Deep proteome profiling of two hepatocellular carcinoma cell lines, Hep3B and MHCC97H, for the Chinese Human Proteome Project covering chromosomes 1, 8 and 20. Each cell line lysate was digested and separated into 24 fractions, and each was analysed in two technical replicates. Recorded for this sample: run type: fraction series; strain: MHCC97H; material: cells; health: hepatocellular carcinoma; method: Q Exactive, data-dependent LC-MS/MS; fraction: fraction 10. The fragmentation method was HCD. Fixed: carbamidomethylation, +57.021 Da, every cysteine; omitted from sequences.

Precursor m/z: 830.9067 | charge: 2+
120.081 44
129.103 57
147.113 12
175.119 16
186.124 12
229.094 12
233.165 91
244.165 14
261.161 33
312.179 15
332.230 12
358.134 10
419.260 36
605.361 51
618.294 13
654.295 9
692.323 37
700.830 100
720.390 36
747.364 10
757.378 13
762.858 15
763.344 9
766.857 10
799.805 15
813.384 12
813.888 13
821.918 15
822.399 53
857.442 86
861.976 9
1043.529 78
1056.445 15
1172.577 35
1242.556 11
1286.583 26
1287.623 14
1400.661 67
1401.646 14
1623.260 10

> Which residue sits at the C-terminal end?
K, lysine.

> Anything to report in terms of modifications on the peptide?
No.

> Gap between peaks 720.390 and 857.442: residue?
A difference of 137.052 is observed; it matches histidine (H), residue mass 137.059.

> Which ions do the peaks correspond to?
147.11 -> y1; 332.23 -> y3; 419.26 -> y4; 605.36 -> y6; 720.39 -> y7; 857.44 -> y8; 1043.53 -> y9; 1172.58 -> y10; 1400.66 -> y12; 700.83 -> y12(2+); 757.38 -> y13(2+); 261.16 -> b2; 618.29 -> b5; 1056.45 -> b8; 1242.56 -> b10; 129.10 -> y1-H2O; 692.32 -> y12-NH3(2+); 233.17 -> a2; 821.92 -> prec-H2O(2+); 822.40 -> prec-NH3(2+); 186.12 -> internal GK; 229.09 -> internal NN; 358.13 -> internal NNE; 120.08 -> Imm-F

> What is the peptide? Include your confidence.
1) FINNEWHDSVSGKK (0.99)

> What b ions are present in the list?
b2, b5, b8 and b10.

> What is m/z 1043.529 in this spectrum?
m/z 1043.529 is y9: the last 9 residues (WHDSVSGKK), charge 1+.